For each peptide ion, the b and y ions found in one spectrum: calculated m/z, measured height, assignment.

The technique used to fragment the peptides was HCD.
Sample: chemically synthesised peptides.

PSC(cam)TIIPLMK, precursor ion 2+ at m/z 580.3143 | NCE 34
147.113 132 y1
185.092 230 b2
278.153 244 y2
345.123 84 b3
391.237 37 y3
446.170 111 b4
488.290 999 y4
559.254 157 b5
601.374 184 y5
672.339 186 b6
714.458 86 y6
769.391 42 b7
815.506 173 y7
882.475 33 b8
975.537 463 y8
1062.569 248 y9

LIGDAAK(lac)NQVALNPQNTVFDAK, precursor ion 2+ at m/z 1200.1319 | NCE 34
147.113 95 y1
218.150 315 y2
227.175 83 b2
284.197 27 b3
333.177 185 y3
399.224 75 b4
470.261 64 b5
480.245 400 y4
541.298 64 b6
579.314 166 y5
659.344 19 y12++
680.361 217 y6
741.414 80 b7
794.404 228 y7
855.457 71 b8
922.463 46 y8
965.505 26 y17++
983.516 79 b9
1019.516 999 y9
1082.584 34 b10
1133.559 340 y10
1153.621 35 b11
1246.643 146 y11
1317.680 345 y12
1416.748 134 y13
1544.807 40 y14
1658.850 65 y15
1858.966 22 y16

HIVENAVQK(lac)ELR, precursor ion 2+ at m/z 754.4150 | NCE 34
175.119 117 y1
251.150 489 b2
288.203 80 y2
350.219 88 b3
382.208 17 b7++
417.246 23 y3
479.261 46 b4
546.296 17 b9++
593.304 19 b5
617.362 40 y4
664.341 36 b6
745.420 86 y5
763.410 18 b7
844.489 86 y6
915.526 60 y7
1029.569 177 y8
1158.611 298 y9
1257.680 999 y10
1370.764 174 y11

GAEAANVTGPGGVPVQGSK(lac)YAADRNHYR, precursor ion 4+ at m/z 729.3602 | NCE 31
129.066 87 b2
175.119 127 y1
258.108 73 b3
329.146 39 b4
338.182 15 y2
373.196 46 y5++
389.188 11 y9+++
400.183 52 b5
455.893 6 y10+++
475.241 32 y3
484.904 7 y11+++
501.747 4 y8++
514.226 45 b6
546.597 35 y13+++
579.620 13 y14+++
583.279 60 y9++
611.971 199 y15+++
613.294 77 b7
683.337 28 y10++
714.342 26 b8
715.359 66 y19+++
726.853 30 y11++
734.366 13 y20+++
745.385 48 y5
755.363 222 y12++
768.049 3 y21+++
771.363 23 b9
801.072 10 y22+++
819.393 342 y13++
859.753 11 b26+++
860.412 7 y6
868.416 2 b10
868.927 57 y14++
875.442 2 b19++
917.453 999 y15++
925.437 7 b11
931.449 5 y7
966.987 8 y16++
982.459 53 b12
992.492 2 b21++
995.498 65 y17++
1002.486 3 y8
1024.009 58 y18++
1072.535 51 y19++
1081.527 23 b13
1101.046 38 y20++
1151.570 28 y21++
1165.550 1 y9
1201.104 7 y22++
1509.719 1 y12

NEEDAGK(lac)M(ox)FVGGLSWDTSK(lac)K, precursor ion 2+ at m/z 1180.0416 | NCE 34
147.113 119 y1
244.093 271 b2
347.229 368 y2
373.135 81 b3
434.261 261 y3
488.162 171 b4
535.309 410 y4
559.199 78 b5
616.221 79 b6
650.336 305 y5
816.337 61 b7
836.415 201 y6
923.447 406 y7
1036.531 67 y8
1093.552 132 y9
1150.574 999 y10
1249.642 305 y11
1396.711 300 y12
1543.746 160 y13

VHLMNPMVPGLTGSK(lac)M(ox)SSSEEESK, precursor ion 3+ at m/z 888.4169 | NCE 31
147.113 141 y1
234.145 310 y2
237.135 246 b2
346.681 210 b6++
350.219 271 b3
363.187 60 y3
398.172 9 y7++
461.736 9 b8++
481.259 119 b4
492.230 69 y4
515.206 50 y9++
595.302 807 b5
615.264 105 y10++
621.273 34 y5
645.839 19 b12++
674.349 10 b13++
692.355 89 b6
708.305 116 y6
794.356 45 y14++
795.337 149 y7
823.395 399 b7
871.393 999 y16++
882.369 332 y8
920.928 5 y17++
922.464 864 b8
1029.404 174 y9
1076.538 82 b10
1189.622 87 b11
1214.058 35 y22++
1215.553 17 b22++
1282.588 15 y23++
1290.670 10 b12
1316.552 37 y11
1373.574 229 y12
1434.723 13 b14
1474.621 141 y13
1741.780 59 y16

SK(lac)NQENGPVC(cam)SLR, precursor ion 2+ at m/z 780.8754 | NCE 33
175.119 862 y1
288.155 999 b2
288.203 77 y2
375.235 425 y3
402.198 244 b3
530.257 176 b4
788.408 393 y7

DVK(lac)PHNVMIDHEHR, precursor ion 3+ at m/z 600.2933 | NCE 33
175.119 418 y1
215.103 194 b2
289.643 270 y4++
312.178 462 y2
325.169 26 b5++
347.157 69 y5++
382.190 53 b6++
403.699 46 y6++
415.219 276 b3
431.725 41 b7++
441.220 208 y3
469.219 61 y7++
575.775 161 y9++
578.279 743 y4
644.304 766 y10++
692.831 999 y11++
763.373 397 b6
792.889 241 y12++
806.390 350 y6
842.423 57 y13++
862.442 145 b7
937.431 542 y7
993.482 97 b8
1036.499 381 y8
1150.542 735 y9
1221.593 78 b10
1287.601 83 y10
1384.654 26 y11

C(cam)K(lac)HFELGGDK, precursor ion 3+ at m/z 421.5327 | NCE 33
147.113 403 y1
245.137 15 y5++
262.140 238 y2
319.161 242 y3
376.183 999 y4
383.193 73 y7++
451.722 80 y8++
489.267 467 y5
551.780 38 y9++
618.309 122 y6
765.378 101 y7